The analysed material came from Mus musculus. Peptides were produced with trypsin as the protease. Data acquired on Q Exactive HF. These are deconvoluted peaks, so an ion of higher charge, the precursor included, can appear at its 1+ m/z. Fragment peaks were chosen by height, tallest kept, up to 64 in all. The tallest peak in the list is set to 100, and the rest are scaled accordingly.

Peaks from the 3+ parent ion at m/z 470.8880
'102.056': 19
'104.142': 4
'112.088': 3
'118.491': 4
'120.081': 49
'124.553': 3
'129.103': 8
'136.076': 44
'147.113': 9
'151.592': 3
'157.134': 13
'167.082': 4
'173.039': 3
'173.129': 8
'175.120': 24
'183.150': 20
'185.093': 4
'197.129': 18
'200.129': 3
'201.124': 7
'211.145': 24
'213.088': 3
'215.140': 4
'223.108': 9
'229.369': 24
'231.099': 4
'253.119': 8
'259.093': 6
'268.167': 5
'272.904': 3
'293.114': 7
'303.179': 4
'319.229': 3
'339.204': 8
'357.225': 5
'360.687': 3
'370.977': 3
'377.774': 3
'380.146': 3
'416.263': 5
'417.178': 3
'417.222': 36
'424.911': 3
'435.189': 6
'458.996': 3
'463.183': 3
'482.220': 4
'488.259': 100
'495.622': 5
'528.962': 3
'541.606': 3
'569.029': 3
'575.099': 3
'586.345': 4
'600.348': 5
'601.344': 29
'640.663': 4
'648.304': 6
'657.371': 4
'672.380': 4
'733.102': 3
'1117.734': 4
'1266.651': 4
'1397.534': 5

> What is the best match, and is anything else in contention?
- ETSYEEALANQR 0.99

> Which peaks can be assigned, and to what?
102.056 -> a1, 112.088 -> imm R-NH3, 136.076 -> imm Y, 175.120 -> y1, 213.088 -> b2-H2O, 231.099 -> b2, 259.093 -> EE internal, 293.114 -> YE internal, 303.179 -> y2, 380.146 -> SYE internal, 417.222 -> y3, 463.183 -> b4-H2O, 488.259 -> y4, 601.344 -> y5, 672.380 -> y6

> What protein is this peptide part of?
Ribosome-binding protein 1 (Rrbp1, Q99PL5), residues 35 to 46.

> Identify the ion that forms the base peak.
m/z 488.259 is labelled y4, which refers to the last 4 residues (ANQR), charge 1+.